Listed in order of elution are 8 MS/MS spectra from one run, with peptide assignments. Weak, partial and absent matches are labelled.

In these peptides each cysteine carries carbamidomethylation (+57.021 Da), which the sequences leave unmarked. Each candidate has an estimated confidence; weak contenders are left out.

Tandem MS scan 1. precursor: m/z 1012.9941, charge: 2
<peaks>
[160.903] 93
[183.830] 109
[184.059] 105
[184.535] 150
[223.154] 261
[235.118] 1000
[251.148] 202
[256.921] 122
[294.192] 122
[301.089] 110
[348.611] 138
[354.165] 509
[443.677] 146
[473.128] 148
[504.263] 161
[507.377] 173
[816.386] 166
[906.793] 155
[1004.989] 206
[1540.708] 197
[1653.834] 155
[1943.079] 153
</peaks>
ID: HPHIYSDTVVKDEEEVK (0.90)
Modified residues: none | Theoretical neutral mass: 2023.9851 Da | Protein match: Nucleoside triphosphate pyrophosphohydrolase (mazG, A5FGV7)
Assigned peaks: {"223.154": "int(HI-CO)", "235.118": "b2", "251.148": "int(HI)", "354.165": "b3-H2O", "504.263": "y4", "1540.708": "y13", "1653.834": "y14"}

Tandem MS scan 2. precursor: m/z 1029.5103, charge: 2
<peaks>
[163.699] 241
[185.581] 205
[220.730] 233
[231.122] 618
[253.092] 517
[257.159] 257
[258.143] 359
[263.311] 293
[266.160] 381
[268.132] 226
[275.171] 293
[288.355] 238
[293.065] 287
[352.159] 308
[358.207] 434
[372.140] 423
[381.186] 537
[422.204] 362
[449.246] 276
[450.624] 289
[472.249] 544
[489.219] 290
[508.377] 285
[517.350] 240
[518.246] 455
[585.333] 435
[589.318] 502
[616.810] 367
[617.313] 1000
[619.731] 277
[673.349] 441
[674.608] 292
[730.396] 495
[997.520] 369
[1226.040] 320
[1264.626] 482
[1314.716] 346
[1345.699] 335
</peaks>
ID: KHDHVIANM(+15.99)AYLLNM(+15.99)QK (0.90)
Modified residues: oxidation on M9 and oxidation on M15 | Theoretical neutral mass: 2057.0187 Da | Protein match: Tryptophan halogenase (Fjoh_1110, A5FKY4)
Assigned peaks: {"257.159": "y2-H2O", "258.143": "y2-NH3", "266.160": "b2", "275.171": "y2", "352.159": "int(DHV)", "358.207": "y3-CH4SO", "381.186": "b3", "422.204": "y3", "472.249": "y4-CH4SO", "489.219": "int(HDHV)", "518.246": "b4", "585.333": "y5-CH4SO", "589.318": "a5", "617.313": "b5", "730.396": "b6", "1264.626": "y11-CH4SO", "1345.699": "b12-CH4SO"}

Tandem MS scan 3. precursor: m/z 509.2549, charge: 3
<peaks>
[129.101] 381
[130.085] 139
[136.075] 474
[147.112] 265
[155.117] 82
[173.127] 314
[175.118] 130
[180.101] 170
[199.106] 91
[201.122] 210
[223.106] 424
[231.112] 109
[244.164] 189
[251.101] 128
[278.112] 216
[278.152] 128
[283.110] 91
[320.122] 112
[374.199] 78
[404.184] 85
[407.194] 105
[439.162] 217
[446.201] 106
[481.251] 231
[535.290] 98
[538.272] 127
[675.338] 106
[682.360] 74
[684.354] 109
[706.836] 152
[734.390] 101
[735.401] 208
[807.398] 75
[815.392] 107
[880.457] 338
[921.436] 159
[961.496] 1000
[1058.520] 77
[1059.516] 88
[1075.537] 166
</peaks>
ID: LSSYNPESLKEMK (0.99)
Modified residues: none | Theoretical neutral mass: 1524.7494 Da | Protein match: Enoyl-CoA hydratase/isomerase (Fjoh_0598, A5FME3)
Assigned peaks: {"129.101": "y1-H2O", "130.085": "y1-NH3", "136.075": "imm. Y", "147.112": "y1", "173.127": "a2", "201.122": "b2", "223.106": "int(SY-CO)", "251.101": "int(SY)", "278.112": "int(YN)", "278.152": "y2", "407.194": "y3", "481.251": "y8++", "535.290": "y4", "538.272": "y9++", "684.354": "int(PESLKE)", "706.836": "y12++", "735.401": "y6", "961.496": "y8", "1058.520": "y9-NH3", "1059.516": "y9-NH3 iso1", "1075.537": "y9"}

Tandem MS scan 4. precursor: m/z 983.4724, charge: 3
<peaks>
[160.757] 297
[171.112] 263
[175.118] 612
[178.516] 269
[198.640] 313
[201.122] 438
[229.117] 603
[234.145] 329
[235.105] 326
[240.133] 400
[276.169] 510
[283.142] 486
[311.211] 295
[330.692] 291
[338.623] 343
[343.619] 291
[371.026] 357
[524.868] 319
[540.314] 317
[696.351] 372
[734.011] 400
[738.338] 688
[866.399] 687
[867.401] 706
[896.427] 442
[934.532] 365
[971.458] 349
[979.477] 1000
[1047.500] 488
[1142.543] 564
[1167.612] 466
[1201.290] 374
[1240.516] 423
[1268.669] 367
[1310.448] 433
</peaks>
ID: LSDHGLDQIYFEDFTESEISSIFKK (0.90)
Modified residues: none | Theoretical neutral mass: 2947.4127 Da | Protein match: Uronate isomerase (uxaC, A5FC03)
Assigned peaks: {"201.122": "b2", "738.338": "b7", "866.399": "b8", "867.401": "b8 iso1", "934.532": "y8-NH3", "979.477": "b9", "1142.543": "b10", "1167.612": "y10", "1268.669": "y11"}

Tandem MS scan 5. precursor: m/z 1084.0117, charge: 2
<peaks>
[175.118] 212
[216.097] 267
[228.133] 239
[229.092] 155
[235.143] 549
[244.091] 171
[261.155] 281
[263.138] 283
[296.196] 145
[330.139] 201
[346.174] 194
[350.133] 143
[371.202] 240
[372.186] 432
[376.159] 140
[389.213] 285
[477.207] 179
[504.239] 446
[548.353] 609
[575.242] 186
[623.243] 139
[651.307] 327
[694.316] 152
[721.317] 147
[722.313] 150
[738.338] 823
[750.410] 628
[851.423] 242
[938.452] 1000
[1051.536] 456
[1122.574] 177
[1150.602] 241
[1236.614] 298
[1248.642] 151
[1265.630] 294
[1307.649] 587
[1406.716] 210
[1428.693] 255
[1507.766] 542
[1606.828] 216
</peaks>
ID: VYTNNFYDVISLSFDQNK (0.99)
Modified residues: none | Theoretical neutral mass: 2166.0269 Da | Protein match: Knr4/Smi1-like domain-containing protein (Fjoh_4156, A5FCA8)
Assigned peaks: {"216.097": "int(TN)", "229.092": "int(NN)", "235.143": "a2", "244.091": "int(DQ)", "261.155": "y2", "263.138": "b2", "330.139": "int(TNN)", "346.174": "b3-H2O", "350.133": "int(SFD)", "371.202": "y3-H2O", "372.186": "y3-NH3", "376.159": "int(NNF)", "389.213": "y3", "477.207": "int(TNNF)", "504.239": "y4", "575.242": "b5-NH3", "651.307": "y5", "722.313": "b6-NH3", "738.338": "y6", "851.423": "y7", "938.452": "y8", "1051.536": "y9", "1150.602": "y10", "1265.630": "y11", "1428.693": "y12"}
Likely interfering peptide: GIGLGYVTVANSAVDSDIFIR/2 at m/z 1084.07, with y1 175.118, b3 228.133, y4 548.353, y6 750.410, y10 1122.574, y11 1236.614, y12 1307.649, y13 1406.716, y14 1507.766, y15 1606.828

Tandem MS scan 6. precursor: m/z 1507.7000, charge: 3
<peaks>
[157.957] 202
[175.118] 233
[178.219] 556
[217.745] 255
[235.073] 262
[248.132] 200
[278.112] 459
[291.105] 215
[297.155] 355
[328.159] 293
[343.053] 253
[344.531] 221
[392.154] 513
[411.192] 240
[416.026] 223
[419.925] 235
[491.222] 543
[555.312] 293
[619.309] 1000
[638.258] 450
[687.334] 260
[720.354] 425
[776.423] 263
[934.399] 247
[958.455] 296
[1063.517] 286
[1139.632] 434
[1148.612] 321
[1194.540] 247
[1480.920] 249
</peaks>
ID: YNNVM(+15.99)PAQNLSDDEIANVLTYIYNSWGNNKTEITPEM(+15.99)VK (0.60)
Assigned peaks: {"278.112": "b2", "297.155": "int(PAQ)", "328.159": "int(NNV)", "392.154": "b3", "491.222": "b4", "555.312": "y5-CH4SO", "619.309": "y5", "638.258": "b5", "720.354": "y6", "934.399": "b8", "1063.517": "y9"}

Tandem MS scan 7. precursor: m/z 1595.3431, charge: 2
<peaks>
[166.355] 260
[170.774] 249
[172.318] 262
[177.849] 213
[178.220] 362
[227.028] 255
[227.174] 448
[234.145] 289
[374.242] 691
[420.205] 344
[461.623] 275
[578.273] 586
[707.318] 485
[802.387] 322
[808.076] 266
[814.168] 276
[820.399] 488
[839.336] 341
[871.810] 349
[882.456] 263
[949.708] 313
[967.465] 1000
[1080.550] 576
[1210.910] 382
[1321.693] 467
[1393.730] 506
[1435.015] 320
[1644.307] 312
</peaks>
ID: IIFLGTGIDDQIANVVQAQLLFLESADASK (0.90)
Modified residues: none | Theoretical neutral mass: 3188.6969 Da | Protein match: ATP-dependent Clp protease proteolytic subunit (clpP, A5FJ87)
Assigned peaks: {"227.174": "b2", "234.145": "y2", "374.242": "b3", "420.205": "y4", "578.273": "y6", "707.318": "y7", "802.387": "y8-H2O", "820.399": "y8", "967.465": "y9", "1080.550": "y10", "1321.693": "y12"}

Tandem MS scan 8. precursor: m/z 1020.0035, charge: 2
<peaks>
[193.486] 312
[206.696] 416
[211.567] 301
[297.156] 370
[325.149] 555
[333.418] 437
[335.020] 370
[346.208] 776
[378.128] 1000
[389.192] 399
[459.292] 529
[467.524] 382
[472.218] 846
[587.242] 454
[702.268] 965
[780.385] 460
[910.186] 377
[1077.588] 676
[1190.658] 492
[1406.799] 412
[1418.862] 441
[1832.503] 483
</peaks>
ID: (-17.03)-QNVFDDFIAAAEYLIAQK (0.90)
Modified residues: cyclisation to pyroglutamate on the N-terminus | Theoretical neutral mass: 2038.0048 Da | Protein match: prolyl oligopeptidase (Fjoh_1313, A5FKD2)
Assigned peaks: {"297.156": "a3", "325.149": "b3", "346.208": "y3", "378.128": "int(FDD)", "459.292": "y4", "472.218": "b4", "587.242": "b5", "702.268": "b6", "1077.588": "y10", "1190.658": "y11"}

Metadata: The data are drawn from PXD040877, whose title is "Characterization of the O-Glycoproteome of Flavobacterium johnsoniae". The sample was sourced from Flavobacterium johnsoniae UW101. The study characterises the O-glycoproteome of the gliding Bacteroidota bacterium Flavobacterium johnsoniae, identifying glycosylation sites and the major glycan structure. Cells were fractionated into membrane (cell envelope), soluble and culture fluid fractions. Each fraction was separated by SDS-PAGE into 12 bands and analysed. Cells fractionated into membrane, soluble and culture fluid; SDS-PAGE, 12 gel bands excised, in-gel trypsin digestion; label-free LC-MS/MS on Orbitrap Fusion Lumos. Sample conditions: strain: UW101; material: soluble fraction; extract: SDS-PAGE gel bands, trypsin digest. Protease for the digest: trypsin. Instrument = Orbitrap Fusion Lumos.